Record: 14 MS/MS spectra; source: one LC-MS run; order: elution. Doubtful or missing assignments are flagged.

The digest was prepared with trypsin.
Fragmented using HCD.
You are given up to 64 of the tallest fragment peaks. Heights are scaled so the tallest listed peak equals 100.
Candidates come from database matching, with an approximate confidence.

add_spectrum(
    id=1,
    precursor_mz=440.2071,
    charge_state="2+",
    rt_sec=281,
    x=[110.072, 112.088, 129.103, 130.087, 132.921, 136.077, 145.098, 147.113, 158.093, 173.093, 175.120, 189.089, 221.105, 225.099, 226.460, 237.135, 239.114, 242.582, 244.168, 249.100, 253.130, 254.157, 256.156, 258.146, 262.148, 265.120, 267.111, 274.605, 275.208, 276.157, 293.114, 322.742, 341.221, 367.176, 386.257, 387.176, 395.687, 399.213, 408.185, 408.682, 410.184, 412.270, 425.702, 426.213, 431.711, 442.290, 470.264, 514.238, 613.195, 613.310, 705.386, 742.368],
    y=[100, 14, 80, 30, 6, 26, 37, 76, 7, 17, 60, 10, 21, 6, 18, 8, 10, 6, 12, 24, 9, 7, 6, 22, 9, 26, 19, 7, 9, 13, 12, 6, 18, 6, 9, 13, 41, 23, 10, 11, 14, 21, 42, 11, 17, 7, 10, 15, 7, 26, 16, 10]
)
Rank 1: HEVDHSR (medium, 75%)
Fragment annotation: 110.07 imm. H | 112.09 imm. R-NH3 | 158.09 y1-NH3 | 175.12 y1 | 239.11 a2 | 249.10 b2-H2O | 262.15 y2 | 267.11 b2 | 399.21 y3 | 514.24 y4 | 613.31 y5

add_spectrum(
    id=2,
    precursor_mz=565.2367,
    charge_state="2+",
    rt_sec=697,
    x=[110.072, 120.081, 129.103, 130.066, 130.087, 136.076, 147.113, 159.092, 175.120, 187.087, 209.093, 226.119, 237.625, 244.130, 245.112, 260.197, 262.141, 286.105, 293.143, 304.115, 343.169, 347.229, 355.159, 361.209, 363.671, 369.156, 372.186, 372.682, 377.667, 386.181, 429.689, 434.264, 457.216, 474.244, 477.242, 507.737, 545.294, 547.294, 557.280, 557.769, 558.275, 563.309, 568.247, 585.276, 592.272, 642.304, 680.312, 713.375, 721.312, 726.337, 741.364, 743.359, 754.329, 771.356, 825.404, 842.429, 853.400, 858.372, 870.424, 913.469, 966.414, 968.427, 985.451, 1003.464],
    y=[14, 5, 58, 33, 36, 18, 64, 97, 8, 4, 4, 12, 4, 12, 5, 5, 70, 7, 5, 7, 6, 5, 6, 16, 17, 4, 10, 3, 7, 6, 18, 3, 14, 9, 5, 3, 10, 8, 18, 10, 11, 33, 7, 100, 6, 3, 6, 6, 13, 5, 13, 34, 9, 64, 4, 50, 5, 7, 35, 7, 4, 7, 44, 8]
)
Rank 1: YGGGDGGYGGGGR (low, 40%)
Fragment annotation: 136.08 imm. Y | 175.12 y1 | 386.18 y5-NH3 | 680.31 y8 | 966.41 y12
Looks chimeric with: LGVHEDSTNR, 2+, precursor 564.28. Ions: 477.24 y4 | 592.27 y5 | 721.31 y6 | 858.37 y7

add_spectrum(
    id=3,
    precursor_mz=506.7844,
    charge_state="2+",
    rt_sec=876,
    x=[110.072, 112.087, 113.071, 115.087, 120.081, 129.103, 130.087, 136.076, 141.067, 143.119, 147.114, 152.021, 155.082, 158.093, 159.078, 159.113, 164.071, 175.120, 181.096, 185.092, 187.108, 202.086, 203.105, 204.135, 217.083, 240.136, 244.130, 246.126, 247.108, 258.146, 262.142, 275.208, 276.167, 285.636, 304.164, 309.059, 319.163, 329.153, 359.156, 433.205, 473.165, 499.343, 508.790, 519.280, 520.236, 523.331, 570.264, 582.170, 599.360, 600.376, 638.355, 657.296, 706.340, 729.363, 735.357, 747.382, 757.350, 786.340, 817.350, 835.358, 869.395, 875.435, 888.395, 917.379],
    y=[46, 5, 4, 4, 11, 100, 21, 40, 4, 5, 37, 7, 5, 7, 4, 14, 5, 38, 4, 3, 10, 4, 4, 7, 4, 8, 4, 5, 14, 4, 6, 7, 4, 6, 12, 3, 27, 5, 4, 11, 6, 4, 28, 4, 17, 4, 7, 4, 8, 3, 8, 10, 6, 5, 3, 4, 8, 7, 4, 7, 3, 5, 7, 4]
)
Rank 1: unidentified

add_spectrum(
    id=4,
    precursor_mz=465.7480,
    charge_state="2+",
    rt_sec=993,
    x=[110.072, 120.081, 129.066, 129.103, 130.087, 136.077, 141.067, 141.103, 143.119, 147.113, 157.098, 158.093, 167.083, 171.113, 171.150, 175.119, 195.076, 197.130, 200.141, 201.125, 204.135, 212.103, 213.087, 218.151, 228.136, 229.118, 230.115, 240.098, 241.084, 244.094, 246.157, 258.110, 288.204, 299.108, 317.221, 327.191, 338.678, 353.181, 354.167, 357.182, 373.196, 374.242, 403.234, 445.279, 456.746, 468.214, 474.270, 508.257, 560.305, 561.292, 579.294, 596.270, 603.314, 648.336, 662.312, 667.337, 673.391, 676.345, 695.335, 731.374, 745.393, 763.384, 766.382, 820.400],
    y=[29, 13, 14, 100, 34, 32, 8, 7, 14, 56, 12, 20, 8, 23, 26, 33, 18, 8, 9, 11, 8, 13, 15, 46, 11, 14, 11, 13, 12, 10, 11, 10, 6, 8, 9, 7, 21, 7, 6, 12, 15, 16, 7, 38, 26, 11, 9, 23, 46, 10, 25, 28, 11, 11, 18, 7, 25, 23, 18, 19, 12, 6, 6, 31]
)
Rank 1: QELDAGVAK (high, 99%)
Elemental formula: C39H67N11O15 | Error: -0.4 ppm | Residues the ladder does not order: Q1-E2
Fragment annotation: 129.10 y1-H2O | 130.09 y1-NH3 | 147.11 y1 | 200.14 y2-H2O | 201.13 y2-NH3 | 218.15 y2 | 228.14 int(AGV) | 230.12 a2 | 240.10 b2-H2O | 241.08 b2-NH3 | 244.09 int(DAG) | 258.11 b2 | 317.22 y3 | 353.18 b3-H2O | 354.17 b3-NH3 | 374.24 y4 | 445.28 y5 | 456.75 parent-H2O(2+) | 468.21 b4-H2O | 560.31 y6 | 596.27 b6-H2O | 673.39 y7 | 695.34 b7-H2O | 766.38 b8-H2O

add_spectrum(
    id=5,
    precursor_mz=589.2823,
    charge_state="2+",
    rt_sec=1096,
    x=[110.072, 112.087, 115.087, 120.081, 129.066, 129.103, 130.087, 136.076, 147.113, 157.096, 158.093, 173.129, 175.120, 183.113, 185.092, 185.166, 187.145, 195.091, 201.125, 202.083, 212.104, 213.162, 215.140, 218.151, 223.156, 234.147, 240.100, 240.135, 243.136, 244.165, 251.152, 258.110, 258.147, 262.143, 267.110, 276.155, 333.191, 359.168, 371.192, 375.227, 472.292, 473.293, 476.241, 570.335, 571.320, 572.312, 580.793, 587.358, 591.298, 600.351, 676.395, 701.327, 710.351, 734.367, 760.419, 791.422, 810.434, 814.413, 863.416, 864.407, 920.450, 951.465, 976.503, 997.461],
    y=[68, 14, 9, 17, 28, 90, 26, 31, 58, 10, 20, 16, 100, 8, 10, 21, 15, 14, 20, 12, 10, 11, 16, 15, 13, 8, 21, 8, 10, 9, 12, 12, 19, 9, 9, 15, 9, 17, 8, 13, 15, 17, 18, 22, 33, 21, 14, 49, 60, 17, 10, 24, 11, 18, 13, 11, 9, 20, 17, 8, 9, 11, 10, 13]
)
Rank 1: EQEDTSLVEK (fairly high, 90%)
Elemental formula: C48H80N12O22 | Error: -0.8 ppm | Residues the ladder does not order: E1-Q2, T5-L7
Fragment annotation: 129.10 y1-H2O | 130.09 y1-NH3 | 147.11 y1 | 240.10 b2-H2O | 258.11 b2 | 258.15 y2-H2O | 276.16 y2 | 375.23 y3 | 676.40 y6 | 791.42 y7 | 920.45 y8

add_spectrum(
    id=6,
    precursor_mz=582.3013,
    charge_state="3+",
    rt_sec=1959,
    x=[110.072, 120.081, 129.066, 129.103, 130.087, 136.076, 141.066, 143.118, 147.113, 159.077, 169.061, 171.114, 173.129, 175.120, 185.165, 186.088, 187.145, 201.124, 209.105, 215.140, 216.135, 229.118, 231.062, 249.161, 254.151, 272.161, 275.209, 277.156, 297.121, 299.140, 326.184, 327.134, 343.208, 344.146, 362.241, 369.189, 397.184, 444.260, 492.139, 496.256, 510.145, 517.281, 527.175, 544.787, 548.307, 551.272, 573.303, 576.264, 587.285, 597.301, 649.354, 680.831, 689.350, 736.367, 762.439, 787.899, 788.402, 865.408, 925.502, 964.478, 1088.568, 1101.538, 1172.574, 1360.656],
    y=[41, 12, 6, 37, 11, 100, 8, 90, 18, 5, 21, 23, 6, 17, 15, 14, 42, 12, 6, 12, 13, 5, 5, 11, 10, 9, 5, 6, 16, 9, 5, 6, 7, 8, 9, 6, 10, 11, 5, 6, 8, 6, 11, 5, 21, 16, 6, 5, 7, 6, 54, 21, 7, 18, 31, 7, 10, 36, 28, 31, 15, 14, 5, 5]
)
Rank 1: not identified

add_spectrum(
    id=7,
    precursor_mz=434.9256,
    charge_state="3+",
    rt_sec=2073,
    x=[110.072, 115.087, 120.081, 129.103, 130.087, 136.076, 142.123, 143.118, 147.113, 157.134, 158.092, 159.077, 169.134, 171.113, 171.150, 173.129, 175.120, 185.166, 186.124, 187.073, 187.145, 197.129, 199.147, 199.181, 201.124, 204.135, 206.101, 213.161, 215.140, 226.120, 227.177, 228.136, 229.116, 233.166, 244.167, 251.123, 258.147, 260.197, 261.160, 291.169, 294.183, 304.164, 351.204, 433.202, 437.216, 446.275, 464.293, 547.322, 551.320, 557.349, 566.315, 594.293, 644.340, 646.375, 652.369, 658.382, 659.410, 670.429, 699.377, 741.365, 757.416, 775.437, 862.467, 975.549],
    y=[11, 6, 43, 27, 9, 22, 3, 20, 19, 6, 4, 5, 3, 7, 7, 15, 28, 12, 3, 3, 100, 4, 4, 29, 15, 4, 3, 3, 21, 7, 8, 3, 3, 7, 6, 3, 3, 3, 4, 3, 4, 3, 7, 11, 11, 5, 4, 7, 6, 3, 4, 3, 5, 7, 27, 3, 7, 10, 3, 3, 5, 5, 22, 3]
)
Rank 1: TLLISDLTNGKK (high, 98%)
Elemental formula: C57H103N15O19 | Error: -0.4 ppm | Residues the ladder does not order: T1-L2, D6-L7, N9-K11
Fragment annotation: 129.10 y1-H2O | 130.09 y1-NH3 | 147.11 y1 | 187.15 a2 | 197.13 b2-H2O | 215.14 b2 | 446.28 y4 | 547.32 y5 | 775.44 y7 | 862.47 y8 | 975.55 y9

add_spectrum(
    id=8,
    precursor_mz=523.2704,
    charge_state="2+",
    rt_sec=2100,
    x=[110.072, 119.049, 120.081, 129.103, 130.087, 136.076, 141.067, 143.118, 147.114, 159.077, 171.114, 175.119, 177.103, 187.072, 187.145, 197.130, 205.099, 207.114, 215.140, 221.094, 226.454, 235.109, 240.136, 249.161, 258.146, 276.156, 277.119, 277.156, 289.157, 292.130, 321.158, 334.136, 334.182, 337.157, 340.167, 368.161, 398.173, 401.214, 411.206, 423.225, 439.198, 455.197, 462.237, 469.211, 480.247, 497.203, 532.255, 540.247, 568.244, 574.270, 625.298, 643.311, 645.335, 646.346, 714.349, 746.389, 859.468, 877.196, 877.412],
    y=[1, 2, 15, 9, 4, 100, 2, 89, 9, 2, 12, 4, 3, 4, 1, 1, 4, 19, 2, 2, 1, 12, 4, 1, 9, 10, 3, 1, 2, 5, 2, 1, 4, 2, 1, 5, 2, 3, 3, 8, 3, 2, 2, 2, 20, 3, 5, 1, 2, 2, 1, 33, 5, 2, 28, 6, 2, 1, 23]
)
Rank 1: GELTIMPER (medium, 75%)
Fragment annotation: 159.08 a2 | 175.12 y1 | 187.07 b2 | 401.21 y3 | 532.26 y4 | 645.34 b6 | 746.39 y6 | 859.47 y7

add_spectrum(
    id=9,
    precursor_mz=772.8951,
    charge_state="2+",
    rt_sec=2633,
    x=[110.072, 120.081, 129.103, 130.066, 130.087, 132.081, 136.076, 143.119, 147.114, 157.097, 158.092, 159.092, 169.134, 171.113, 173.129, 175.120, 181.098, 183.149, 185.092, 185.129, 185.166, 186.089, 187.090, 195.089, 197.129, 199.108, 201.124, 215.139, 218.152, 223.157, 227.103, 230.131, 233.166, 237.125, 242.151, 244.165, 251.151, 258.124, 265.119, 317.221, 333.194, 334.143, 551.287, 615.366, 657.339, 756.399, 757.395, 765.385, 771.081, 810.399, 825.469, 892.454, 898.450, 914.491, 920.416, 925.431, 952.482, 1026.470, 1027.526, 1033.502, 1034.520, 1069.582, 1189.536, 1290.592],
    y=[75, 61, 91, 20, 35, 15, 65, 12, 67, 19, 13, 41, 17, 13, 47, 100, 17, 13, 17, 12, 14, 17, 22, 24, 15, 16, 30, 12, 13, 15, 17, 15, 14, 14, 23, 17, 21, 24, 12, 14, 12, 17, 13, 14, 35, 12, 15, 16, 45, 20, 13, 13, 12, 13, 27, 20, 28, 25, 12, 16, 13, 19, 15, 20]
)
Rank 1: unknown

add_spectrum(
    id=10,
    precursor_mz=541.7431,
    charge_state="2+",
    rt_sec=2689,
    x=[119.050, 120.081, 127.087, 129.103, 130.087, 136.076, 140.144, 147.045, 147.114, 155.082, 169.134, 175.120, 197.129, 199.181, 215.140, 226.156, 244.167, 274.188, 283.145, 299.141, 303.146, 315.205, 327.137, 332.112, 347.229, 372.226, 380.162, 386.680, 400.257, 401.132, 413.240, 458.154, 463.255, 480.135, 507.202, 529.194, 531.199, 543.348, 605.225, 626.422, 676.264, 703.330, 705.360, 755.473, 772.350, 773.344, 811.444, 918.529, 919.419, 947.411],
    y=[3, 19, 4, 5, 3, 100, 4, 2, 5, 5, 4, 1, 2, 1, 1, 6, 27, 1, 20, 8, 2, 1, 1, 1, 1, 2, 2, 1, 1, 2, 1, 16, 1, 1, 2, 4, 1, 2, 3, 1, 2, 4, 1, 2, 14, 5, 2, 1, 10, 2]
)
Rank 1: none found

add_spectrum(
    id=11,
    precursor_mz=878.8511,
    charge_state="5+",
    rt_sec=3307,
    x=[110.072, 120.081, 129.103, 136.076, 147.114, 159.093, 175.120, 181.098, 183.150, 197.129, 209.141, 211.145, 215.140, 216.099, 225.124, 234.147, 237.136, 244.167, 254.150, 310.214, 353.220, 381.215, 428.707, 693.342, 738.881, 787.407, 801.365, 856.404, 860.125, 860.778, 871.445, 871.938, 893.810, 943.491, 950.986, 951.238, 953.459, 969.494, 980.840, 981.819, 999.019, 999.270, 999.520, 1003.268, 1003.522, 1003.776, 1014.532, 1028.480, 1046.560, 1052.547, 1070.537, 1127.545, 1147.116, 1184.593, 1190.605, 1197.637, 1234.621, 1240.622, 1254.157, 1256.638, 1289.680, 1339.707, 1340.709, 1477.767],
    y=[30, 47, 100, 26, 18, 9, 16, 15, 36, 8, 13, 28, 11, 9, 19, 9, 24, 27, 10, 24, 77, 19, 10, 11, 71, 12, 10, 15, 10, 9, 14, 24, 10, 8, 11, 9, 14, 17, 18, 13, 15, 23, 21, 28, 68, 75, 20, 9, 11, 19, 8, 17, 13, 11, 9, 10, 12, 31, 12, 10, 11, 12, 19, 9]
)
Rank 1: LYEADARSFHALAQHDVRVAVANITPGSMTAPYLNTQSFK (low, 60%)
Fragment annotation: 110.07 imm. H | 120.08 imm. F | 129.10 y1-H2O | 136.08 imm. Y | 147.11 y1 | 381.22 y3 | 787.41 b14(2+) | 871.94 y16(2+) | 1070.54 y20(2+) | 1340.71 y25(2+)

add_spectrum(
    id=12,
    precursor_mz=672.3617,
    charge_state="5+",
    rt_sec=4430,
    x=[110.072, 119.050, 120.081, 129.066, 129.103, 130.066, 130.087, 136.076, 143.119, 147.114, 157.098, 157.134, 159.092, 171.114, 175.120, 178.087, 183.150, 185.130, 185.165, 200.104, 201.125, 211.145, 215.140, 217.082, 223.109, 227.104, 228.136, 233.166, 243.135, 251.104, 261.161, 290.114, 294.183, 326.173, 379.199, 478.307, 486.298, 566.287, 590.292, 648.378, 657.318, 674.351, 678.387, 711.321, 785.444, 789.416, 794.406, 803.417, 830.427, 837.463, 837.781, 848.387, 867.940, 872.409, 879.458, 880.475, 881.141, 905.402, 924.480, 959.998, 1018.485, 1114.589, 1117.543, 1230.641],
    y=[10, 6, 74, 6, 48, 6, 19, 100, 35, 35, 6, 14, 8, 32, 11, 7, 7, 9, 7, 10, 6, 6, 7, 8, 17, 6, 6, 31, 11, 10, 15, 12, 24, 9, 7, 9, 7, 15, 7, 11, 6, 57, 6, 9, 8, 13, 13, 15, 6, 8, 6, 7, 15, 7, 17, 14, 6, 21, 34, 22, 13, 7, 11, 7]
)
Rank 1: no confident match

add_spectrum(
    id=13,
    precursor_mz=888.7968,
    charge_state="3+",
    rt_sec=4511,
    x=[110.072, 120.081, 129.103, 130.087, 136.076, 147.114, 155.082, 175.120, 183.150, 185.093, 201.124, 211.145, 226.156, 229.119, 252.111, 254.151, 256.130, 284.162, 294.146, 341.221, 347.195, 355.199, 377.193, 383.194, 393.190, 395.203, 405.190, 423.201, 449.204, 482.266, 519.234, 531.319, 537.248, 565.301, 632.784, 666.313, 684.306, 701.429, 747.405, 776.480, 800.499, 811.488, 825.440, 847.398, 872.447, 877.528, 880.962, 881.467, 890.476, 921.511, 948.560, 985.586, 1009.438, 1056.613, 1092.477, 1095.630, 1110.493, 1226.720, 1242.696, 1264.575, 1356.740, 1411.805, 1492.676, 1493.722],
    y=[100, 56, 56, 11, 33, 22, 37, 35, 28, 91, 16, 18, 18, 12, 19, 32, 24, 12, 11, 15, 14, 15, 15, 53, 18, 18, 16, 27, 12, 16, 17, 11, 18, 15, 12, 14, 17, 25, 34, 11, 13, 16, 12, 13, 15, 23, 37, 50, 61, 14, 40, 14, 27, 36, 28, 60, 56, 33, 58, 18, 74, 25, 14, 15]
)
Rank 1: not identified

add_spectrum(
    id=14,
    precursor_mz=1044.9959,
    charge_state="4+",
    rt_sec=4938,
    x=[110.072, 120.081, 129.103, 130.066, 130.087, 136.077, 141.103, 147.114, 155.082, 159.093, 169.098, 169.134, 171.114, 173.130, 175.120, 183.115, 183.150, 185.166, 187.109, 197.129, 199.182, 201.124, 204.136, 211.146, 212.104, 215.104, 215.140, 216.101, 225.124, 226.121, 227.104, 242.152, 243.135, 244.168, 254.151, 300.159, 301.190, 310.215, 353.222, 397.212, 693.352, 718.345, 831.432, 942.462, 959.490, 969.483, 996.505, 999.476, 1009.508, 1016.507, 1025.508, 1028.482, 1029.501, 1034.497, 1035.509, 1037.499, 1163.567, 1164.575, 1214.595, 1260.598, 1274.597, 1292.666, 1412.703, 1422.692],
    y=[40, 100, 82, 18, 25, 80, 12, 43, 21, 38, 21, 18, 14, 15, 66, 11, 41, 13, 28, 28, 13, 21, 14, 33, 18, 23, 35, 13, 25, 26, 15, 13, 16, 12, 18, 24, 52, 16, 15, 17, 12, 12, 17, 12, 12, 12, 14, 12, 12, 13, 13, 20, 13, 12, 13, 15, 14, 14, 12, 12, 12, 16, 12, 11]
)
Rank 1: none found